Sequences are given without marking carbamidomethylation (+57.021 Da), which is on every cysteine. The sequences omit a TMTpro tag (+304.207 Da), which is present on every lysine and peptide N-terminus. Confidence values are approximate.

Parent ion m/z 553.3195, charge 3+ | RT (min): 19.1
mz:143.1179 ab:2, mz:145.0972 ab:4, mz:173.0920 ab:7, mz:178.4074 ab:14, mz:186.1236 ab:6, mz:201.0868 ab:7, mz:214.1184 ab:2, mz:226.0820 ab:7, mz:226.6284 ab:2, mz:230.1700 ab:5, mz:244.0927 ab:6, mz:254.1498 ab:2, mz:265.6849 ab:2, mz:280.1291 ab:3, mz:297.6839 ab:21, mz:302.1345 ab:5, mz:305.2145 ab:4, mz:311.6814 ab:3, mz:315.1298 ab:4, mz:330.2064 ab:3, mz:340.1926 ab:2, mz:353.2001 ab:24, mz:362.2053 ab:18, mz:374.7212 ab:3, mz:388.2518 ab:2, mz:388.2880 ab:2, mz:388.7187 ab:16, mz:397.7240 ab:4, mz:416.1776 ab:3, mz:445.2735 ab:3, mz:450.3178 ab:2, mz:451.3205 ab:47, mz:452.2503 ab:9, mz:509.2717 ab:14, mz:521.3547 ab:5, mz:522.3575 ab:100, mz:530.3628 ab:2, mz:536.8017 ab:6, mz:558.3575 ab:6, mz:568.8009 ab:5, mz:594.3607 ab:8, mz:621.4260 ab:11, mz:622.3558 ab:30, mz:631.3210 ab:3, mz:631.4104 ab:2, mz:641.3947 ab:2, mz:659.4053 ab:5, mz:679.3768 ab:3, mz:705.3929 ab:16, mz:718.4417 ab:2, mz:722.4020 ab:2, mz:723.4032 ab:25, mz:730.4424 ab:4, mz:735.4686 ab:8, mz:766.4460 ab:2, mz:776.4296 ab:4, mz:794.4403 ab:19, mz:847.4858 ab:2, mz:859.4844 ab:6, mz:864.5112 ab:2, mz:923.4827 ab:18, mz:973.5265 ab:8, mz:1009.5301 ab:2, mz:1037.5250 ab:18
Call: M[Oxidation]GITAENVAK (0.99)
Modified residues: oxidation on M1
Calculated monoisotopic mass: 1656.9366 Da
Explained intensity: 73%
Cleavages seen: 9 of 9
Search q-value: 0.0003
Source protein: Acetyl-CoA acetyltransferase, cytosolic (ACAT2, Q9BWD1)
Position in protein: 160-169
Observed mass: 1656.937 Da
Order taken from the database: none
Peak annotations: TA-CO internal 145.0972 | TA internal 173.0920 | NV-CO internal 186.1236 | AE internal 201.0868 | NV internal 214.1184 | EN-H2O internal 226.0820 | EN internal 244.0927 | TAE internal 302.1345 | tag ion 305.2145 | AEN internal 315.1298 | TAEN internal 416.1776 | b2-CH4SO 445.2735 | y1 451.3205 | b1 452.2503 | b2 509.2717 | y2 522.3575 | b3-CH4SO 558.3575 | a3 594.3607 | y3 621.4260 | b3 622.3558 | b4-CH4SO 659.4053 | b4-H2O 705.3929 | y4-NH3 718.4417 | b4 723.4032 | b5-CH4SO 730.4424 | y4 735.4686 | a5 766.4460 | b5-H2O 776.4296 | b5 794.4403 | y5-NH3 847.4858 | b6-CH4SO 859.4844 | y5 864.5112 | b6 923.4827 | b7-CH4SO 973.5265 | a7 1009.5301 | b7 1037.5250

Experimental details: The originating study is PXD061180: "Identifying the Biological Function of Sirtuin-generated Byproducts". The sample was sourced from Homo sapiens. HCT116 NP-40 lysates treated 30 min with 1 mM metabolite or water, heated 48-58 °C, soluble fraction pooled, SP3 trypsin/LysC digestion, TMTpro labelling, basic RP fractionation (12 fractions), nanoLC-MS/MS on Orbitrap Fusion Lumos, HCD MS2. The sample: strain: HCT116; material: cell lysate; extract: soluble fraction after 48-58 °C heat gradient; multiplexed treatments: water control, O-acetyl-ADP-ribose, ADP-ribose, nicotinamide, NAD, AMP (1 mM each). The digestion used trypsin. Mass spectrometer: Orbitrap Fusion Lumos. Fragmentation method: HCD.